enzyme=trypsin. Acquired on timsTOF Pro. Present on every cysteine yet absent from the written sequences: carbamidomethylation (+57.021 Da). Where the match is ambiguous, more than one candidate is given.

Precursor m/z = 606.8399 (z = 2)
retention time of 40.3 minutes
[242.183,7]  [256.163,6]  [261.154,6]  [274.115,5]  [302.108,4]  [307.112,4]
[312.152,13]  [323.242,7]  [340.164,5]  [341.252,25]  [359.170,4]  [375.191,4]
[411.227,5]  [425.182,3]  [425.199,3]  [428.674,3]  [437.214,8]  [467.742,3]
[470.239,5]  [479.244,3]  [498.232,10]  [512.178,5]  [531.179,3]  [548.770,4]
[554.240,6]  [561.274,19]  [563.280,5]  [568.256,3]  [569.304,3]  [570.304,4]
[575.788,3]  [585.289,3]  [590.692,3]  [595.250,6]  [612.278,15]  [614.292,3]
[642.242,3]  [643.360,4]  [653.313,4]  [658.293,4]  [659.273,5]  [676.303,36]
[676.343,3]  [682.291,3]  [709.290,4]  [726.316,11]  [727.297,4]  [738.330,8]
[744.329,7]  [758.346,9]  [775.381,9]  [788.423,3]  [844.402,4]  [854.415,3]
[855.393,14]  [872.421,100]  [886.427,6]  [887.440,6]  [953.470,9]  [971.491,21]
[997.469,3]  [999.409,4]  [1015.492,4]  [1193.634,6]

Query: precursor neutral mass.
In daltons, 1211.665, from (m/z − 1.00728) × 2.

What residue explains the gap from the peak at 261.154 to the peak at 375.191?
A gap of 114.037 fits asparagine (N), residue mass 114.043.

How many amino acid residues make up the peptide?
10 amino acid residues.

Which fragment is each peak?
261.154 -> y2 | 375.191 -> y3 | 561.274 -> y4 | 676.303 -> y5 | 872.421 -> y7 | 971.491 -> y8 | 242.183 -> b2 | 341.252 -> b3 | 658.293 -> y5-18 | 659.273 -> y5-17 | 758.346 -> y6-17 | 854.415 -> y7-18 | 855.393 -> y7-17 | 953.470 -> y8-18 | 323.242 -> b3-18 | 411.227 -> b7-17^2 | 312.152 -> PVD internal | 498.232 -> PVDW internal | 612.278 -> PVDWN internal | 726.316 -> PVDWNN internal

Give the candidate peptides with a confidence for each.
IKVPVDWNNK [very strong, 99%]

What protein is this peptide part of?
Plastin-3 (LOC113113396, A0A6P6QPL8, Carassius auratus), residues 432 to 441; the same sequence is also encoded elsewhere (other genes: 43).

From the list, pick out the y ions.
y2, y3, y4, y5, y7 and y8.

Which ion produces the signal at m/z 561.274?
The annotation at m/z 561.274 is y4, which stands for the last 4 residues (WNNK), charge 1+.